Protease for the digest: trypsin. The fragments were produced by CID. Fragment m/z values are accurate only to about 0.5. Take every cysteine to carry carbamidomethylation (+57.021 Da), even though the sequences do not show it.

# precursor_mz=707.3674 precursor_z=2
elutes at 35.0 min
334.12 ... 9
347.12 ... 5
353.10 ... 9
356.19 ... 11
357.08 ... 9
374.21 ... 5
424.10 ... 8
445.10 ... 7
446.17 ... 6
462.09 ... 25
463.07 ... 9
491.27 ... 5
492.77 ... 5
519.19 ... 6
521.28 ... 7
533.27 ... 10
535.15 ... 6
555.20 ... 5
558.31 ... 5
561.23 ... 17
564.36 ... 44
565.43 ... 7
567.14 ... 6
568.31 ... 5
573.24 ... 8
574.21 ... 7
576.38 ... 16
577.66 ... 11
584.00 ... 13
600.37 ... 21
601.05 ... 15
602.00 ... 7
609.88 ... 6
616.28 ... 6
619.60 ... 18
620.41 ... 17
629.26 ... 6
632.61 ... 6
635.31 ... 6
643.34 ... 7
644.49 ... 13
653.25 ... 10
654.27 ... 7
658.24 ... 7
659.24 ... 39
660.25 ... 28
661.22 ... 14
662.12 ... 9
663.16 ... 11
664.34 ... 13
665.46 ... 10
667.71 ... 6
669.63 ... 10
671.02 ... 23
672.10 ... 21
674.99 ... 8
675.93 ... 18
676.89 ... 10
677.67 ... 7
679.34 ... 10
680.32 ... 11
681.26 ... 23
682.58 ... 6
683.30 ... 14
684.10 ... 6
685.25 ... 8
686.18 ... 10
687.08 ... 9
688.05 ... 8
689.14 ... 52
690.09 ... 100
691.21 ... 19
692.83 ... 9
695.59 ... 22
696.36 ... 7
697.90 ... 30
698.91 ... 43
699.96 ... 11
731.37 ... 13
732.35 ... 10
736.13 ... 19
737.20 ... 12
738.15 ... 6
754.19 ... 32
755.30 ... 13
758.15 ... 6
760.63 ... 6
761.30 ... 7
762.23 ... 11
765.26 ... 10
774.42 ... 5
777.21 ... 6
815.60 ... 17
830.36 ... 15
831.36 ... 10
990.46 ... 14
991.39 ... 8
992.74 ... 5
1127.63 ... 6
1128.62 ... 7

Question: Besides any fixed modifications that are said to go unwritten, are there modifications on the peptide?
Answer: No modification to report.

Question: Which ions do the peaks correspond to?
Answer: y3 +TAR = 347.12; y5 +LL = 573.24; y6 +A = 644.49; y7 +S = 731.37; y8 +V = 830.36; y9 +C = 990.46; y10 +H = 1127.63; y10++ = 564.36; b4 = 424.10; b6 +CV = 683.30; b5-NH3 = 567.14; y9 iso1 = 991.39

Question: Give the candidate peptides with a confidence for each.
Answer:
1. SAQHCVSALLTAR - 0.99

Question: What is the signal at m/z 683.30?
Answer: The signal at m/z 683.30 corresponds to b6, namely the first 6 residues (SAQHCV), charge 1+.

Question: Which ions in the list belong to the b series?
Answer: b4 and b6.